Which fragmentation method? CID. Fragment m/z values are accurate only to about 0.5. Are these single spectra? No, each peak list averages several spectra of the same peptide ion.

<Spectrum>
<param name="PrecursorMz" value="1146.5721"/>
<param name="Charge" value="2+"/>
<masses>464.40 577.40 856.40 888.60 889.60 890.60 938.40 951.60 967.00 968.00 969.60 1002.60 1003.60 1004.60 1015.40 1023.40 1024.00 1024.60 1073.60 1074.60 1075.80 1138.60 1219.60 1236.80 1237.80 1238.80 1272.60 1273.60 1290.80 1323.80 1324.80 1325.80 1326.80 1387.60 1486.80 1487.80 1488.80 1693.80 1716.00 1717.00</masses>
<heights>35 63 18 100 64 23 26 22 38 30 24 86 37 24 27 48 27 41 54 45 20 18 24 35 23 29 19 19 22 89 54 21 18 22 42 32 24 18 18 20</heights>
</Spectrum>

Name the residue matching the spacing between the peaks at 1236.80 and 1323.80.
That is a gap of 87.00, so it matches serine (S) (residue mass 87.03).

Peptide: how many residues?
A total of 20 residues.

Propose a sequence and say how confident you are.
VFIGPEYYSYANPTLLAMSR - 99%

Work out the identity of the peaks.
y4: 464.40
y5 +L: 577.40
y8 +PTL: 888.60
y9 +N: 1002.60
y10 +A: 1073.60
y11 +Y: 1236.80
y12 +S: 1323.80
y13 +Y: 1486.80
y16^2+ +PEY: 938.40
y17^2+ +G: 967.00
y18^2+ +I: 1023.40
b8: 969.60
b10 +SY: 1219.60
b11 +A: 1290.80
b15: 1716.00
b8-18: 951.60
b11-18: 1272.60
y8 iso1: 889.60
y9 iso1: 1003.60
y10 iso1: 1074.60
y11 iso1: 1237.80
b11-18 iso1: 1273.60
y12 iso1: 1324.80
y13 iso1: 1487.80
b15 iso1: 1717.00

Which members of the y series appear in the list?
y4, y5, y8, y9, y10, y11, y12, y13, y16, y17 and y18.

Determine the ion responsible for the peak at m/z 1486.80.
The peak at m/z 1486.80 is assigned to y13, which represents the last 13 residues (YSYANPTLLAMSR), charge 1+.

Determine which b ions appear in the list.
b8, b10, b11 and b15.